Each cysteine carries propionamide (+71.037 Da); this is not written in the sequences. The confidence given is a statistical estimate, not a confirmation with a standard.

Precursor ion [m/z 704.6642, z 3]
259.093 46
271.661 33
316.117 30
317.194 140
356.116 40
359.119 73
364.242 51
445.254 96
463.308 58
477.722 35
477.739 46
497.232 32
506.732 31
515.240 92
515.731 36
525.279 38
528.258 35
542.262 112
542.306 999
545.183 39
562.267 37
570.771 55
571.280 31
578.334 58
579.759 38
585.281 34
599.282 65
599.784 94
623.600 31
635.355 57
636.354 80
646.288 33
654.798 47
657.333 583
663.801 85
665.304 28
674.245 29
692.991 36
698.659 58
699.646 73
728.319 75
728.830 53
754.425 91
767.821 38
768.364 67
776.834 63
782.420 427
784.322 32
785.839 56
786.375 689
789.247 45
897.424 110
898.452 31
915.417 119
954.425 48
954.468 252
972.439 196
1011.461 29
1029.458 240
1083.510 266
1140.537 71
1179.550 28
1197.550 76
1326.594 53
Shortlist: none found
Neutral mass: 2110.971 Da

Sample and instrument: Sample from Homo sapiens. Sample conditions: material: cerebral cortex; clinical group: chronic traumatic encephalopathy; extract: sarkosyl-insoluble fraction. Protease: trypsin. Tandem mass spectra were obtained on timsTOF Pro.